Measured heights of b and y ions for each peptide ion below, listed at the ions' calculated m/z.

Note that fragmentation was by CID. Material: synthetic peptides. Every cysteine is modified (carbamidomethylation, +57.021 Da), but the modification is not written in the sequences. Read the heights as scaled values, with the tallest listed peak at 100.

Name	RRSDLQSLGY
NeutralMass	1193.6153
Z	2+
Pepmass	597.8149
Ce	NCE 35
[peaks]
182.081=8 [y1] 239.103=23 [y2] 313.210=49 [b2]
314.680=10 [b5^2] 352.187=6 [y3] 378.709=32 [b6^2]
400.242=10 [b3] 422.225=40 [b7^2] 439.219=18 [y4]
478.767=44 [b8^2] 507.278=85 [b9^2] 515.268=100 [b4]
567.277=8 [y5] 628.353=10 [b5] 680.361=45 [y6]
756.411=4 [b6] 1038.521=4 [y9]

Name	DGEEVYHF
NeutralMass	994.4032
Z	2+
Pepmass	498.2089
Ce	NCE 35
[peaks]
166.086=7 [y1] 173.056=3 [b2] 283.142=2 [y4^2]
302.098=13 [b3] 303.145=15 [y2] 412.185=5 [y6^2]
415.669=4 [b7^2] 431.141=29 [b4] 440.695=7 [y7^2]
466.208=100 [y3] 530.209=23 [b5] 565.277=41 [y4]
693.273=6 [b6] 694.320=56 [y5] 823.362=4 [y6]
830.332=11 [b7] 880.384=7 [y7]

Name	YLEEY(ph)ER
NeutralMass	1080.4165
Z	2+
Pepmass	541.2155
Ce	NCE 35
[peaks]
175.119=4 [y1] 277.155=100 [b2] 304.162=10 [y2]
403.142=10 [y5^2] 406.197=28 [b3] 459.684=13 [y6^2]
535.240=7 [b4] 547.191=15 [y3] 676.234=68 [y4]
778.270=4 [b5] 805.276=35 [y5] 907.312=5 [b6]
918.360=16 [y6]

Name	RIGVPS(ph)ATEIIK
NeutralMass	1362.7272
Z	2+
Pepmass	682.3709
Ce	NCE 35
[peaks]
260.197=15 [y2] 270.192=7 [b2] 327.214=6 [b3]
337.708=3 [y6^2] 373.281=21 [y3] 381.189=4 [b7^2]
421.207=5 [y7^2] 426.282=100 [b4] 431.713=7 [b8^2]
469.733=5 [y8^2] 496.234=4 [b9^2] 502.324=9 [y4]
519.268=2 [y9^2] 523.335=6 [b5] 547.778=6 [y10^2]
552.776=15 [b10^2] 603.371=12 [y5] 604.320=19 [y11^2]
609.318=11 [b11^2] 690.333=3 [b6] 761.371=3 [b7]
841.407=20 [y7] 938.459=52 [y8] 991.461=14 [b9]
1037.528=2 [y9] 1094.549=8 [y10] 1104.545=20 [b10]
1207.633=3 [y11] 1217.629=20 [b11]

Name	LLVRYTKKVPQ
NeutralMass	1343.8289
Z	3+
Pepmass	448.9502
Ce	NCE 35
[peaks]
147.076=7 [y1] 227.175=13 [b2] 244.129=17 [y2]
300.197=1 [y5^2] 326.244=1 [b3] 343.198=3 [y3]
350.721=3 [y6^2] 373.732=5 [b6^2] 432.253=6 [y7^2]
437.779=27 [b7^2] 471.293=7 [y4] 501.827=11 [b8^2]
510.303=6 [y8^2] 551.361=74 [b9^2] 559.838=100 [y9^2]
599.388=11 [y5] 599.887=32 [b10^2] 616.380=71 [y10^2]
645.408=3 [b5] 700.435=1 [y6] 746.456=2 [b6]
874.551=1 [b7]

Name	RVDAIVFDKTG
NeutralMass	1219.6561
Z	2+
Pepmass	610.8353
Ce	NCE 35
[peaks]
177.087=2 [y2] 256.177=2 [b2] 305.182=12 [y3]
327.700=2 [b6^2] 371.204=18 [b3] 420.209=7 [y4]
442.241=5 [b4] 522.795=3 [b9^2] 532.785=2 [y10^2]
555.325=46 [b5] 567.277=15 [y5] 573.319=84 [b10^2]
654.393=82 [b6] 666.346=8 [y6] 779.430=1 [y7]
801.462=66 [b7] 850.467=11 [y8] 916.489=100 [b8]
965.494=1 [y9] 1044.584=46 [b9]

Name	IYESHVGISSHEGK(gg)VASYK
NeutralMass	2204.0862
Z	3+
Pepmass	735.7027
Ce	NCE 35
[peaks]
277.155=11 [b2] 284.160=2 [y5^2] 310.176=4 [y2]
315.648=2 [b5^2] 365.182=1 [b6^2] 393.693=1 [b7^2]
397.208=8 [y3] 405.229=3 [y6^2] 406.197=4 [b3]
433.740=2 [y7^2] 450.235=4 [b8^2] 468.245=9 [y4]
493.229=4 [b4] 498.261=3 [y8^2] 537.267=3 [b10^2]
566.791=9 [y9^2] 567.314=13 [y5] 605.796=13 [b11^2]
610.307=11 [y10^2] 630.288=17 [b5] 653.823=25 [y11^2]
670.318=37 [b12^2] 698.828=30 [b13^2] 710.365=16 [y12^2]
729.357=12 [b6] 738.876=5 [y13^2] 786.378=10 [b7]
788.410=40 [y14^2] 809.452=11 [y6] 819.897=5 [b14^2]
856.939=41 [y15^2] 866.473=23 [y7] 869.431=9 [b15^2]
899.462=11 [b8] 900.455=34 [y16^2] 904.950=6 [b16^2]
948.466=7 [b17^2] 964.977=100 [y17^2] 986.494=4 [b9]
995.516=17 [y8] 1029.998=12 [b18^2] 1046.508=34 [y18^2]
1073.526=3 [b10] 1132.575=2 [y9] 1210.585=3 [b11]
1219.607=2 [y10] 1306.639=4 [y11] 1476.744=2 [y13]

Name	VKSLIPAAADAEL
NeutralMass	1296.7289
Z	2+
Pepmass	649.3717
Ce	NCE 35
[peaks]
426.271=3 [b9^2] 428.287=2 [b4] 447.209=1 [y4]
518.246=7 [y5] 519.303=3 [b11^2] 541.371=64 [b5]
583.824=11 [b12^2] 589.283=2 [y6] 599.838=1 [y12^2]
638.424=2 [b6] 709.461=4 [b7] 757.373=100 [y8]
780.498=9 [b8] 851.535=6 [b9] 870.457=6 [y9]
966.562=4 [b10] 1037.599=7 [b11] 1070.573=3 [y11]
1166.642=2 [b12]

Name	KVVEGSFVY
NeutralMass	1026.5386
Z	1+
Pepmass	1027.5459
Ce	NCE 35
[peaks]
327.239=1 [b3] 456.282=7 [b4] 513.303=3 [b5]
572.271=1 [y5] 600.335=7 [b6] 701.314=5 [y6]
747.404=31 [b7] 800.383=6 [y7] 846.472=100 [b8]
899.451=3 [y8]